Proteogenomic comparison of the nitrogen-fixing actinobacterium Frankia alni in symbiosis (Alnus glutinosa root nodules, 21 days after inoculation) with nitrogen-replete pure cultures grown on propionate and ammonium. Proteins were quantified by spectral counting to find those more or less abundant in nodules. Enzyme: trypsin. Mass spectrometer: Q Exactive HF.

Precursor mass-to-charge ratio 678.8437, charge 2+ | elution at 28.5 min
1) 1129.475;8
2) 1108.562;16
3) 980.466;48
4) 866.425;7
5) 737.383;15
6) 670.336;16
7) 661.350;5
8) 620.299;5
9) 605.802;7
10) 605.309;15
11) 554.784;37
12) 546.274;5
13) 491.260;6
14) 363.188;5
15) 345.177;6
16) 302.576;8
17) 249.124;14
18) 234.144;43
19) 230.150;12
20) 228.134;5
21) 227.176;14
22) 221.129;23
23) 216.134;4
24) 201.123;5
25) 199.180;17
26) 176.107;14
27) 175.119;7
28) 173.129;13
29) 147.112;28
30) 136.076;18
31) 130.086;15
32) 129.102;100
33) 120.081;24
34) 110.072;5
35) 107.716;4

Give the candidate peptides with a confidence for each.
FTKNEFNLESK (confidence 0.99)

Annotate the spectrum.
129.10 [y_1-H2O]; 980.47 [y_8]; 234.14 [y_2]; 554.78 [y_9²⁺]; 147.11 [y_1]; 120.08 [immonium F]; 221.13 [a_2]; 1108.56 [y_9]; 670.34 [precursor-NH3²⁺]; 737.38 [y_6]; 130.09 [y_1-NH3]; 605.31 [y_10²⁺]; 249.12 [b_2]; 230.15 [internal TK]; 866.43 [y_7]; 491.26 [b_4]; 345.18 [y_3-H2O]; 546.27 [y_9-NH3²⁺]; 620.30 [b_5]; 363.19 [y_3]; 228.13 [internal NL]; 216.13 [y_2-H2O]

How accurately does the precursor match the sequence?
Error in ppm: +0.5 (calculated m/z 678.8433).